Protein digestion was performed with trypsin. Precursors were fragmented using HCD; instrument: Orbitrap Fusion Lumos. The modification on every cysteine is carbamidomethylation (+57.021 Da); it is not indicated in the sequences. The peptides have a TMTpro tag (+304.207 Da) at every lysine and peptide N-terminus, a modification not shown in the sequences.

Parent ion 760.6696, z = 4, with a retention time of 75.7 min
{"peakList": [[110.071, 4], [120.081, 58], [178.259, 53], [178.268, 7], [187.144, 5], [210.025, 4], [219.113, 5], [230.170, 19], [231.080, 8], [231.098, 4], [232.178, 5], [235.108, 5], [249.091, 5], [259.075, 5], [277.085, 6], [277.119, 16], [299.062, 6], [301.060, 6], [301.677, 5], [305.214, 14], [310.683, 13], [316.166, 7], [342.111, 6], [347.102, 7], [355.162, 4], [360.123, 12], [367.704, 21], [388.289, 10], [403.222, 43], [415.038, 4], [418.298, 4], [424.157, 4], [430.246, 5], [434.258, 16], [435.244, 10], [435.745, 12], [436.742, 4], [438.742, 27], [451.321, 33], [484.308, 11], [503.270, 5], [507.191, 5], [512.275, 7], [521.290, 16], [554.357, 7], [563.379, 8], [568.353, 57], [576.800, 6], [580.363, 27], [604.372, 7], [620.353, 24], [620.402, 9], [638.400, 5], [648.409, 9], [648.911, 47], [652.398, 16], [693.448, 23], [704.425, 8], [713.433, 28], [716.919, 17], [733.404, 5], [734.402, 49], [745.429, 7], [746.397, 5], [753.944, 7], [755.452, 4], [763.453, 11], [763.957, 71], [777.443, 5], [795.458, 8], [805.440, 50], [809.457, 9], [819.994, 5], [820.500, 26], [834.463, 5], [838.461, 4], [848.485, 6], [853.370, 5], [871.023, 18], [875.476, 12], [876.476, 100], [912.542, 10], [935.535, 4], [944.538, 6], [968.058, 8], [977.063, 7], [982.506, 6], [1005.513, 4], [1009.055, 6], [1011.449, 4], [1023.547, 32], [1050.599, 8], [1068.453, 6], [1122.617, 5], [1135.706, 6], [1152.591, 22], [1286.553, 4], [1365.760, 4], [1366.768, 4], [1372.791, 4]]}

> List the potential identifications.
ESVNAAFEM(ox)TLTEGNKLEK
Assignment confidence: 0.99

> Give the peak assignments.
* 451.321 = y1
* 580.363 = y2
* 693.448 = y3
* 563.379 = y4(2+)
* 620.402 = y5(2+)
* 648.911 = y6(2+)
* 713.433 = y7(2+)
* 763.957 = y8(2+)
* 820.500 = y9(2+)
* 871.023 = y10(2+)
* 944.538 = y11(2+)
* 1009.055 = y12(2+)
* 434.258 = b1
* 521.290 = b2
* 620.353 = b3
* 734.402 = b4
* 805.440 = b5
* 876.476 = b6
* 1023.547 = b7
* 1152.591 = b8
* 704.425 = y7-H2O(2+)
* 912.542 = y11-CH4SO(2+)
* 935.535 = y11-H2O(2+)
* 977.063 = y12-CH4SO(2+)
* 777.443 = a5
* 848.485 = a6
* 219.113 = AF internal
* 231.080 = M(ox)T-H2O internal
* 231.098 = TE internal
* 249.091 = M(ox)T internal
* 259.075 = EM(ox)-H2O internal
* 277.085 = EM(ox) internal
* 277.119 = FE internal
* 424.157 = FEM(ox) internal
* 604.372 = GNK internal
* 120.081 = imm(F)
* 305.214 = tag ion